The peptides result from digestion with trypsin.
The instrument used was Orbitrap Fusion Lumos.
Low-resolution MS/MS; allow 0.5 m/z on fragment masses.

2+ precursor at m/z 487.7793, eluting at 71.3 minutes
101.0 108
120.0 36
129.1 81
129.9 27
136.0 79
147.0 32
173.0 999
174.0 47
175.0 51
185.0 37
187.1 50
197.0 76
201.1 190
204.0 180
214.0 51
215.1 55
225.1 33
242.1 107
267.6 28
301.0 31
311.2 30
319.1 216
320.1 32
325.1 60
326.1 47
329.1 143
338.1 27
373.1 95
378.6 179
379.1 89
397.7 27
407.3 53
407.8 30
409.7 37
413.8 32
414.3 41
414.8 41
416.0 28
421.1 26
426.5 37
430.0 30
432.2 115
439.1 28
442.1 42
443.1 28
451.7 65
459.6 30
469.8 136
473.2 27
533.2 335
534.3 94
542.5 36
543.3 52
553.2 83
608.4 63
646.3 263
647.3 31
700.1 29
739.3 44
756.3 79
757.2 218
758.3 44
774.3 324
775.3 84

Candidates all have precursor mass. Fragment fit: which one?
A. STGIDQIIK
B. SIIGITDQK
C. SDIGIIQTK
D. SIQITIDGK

Option D: SIQITIDGK.

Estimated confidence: secure
Fragment ions:
  129.1 y1-H2O
  147.0 y1
  173.0 a2
  187.1 y2-NH3
  201.1 b2
  204.0 y2
  311.2 b3-H2O
  319.1 y3
  329.1 b3
  378.6 y7-H2O++
  432.2 y4
  533.2 y5
  534.3 y5 iso1
  543.3 b5
  646.3 y6
  647.3 y6 iso1
  756.3 y7-H2O
  757.2 y7-NH3
  758.3 y7-NH3 iso1
  774.3 y7
  775.3 y7 iso1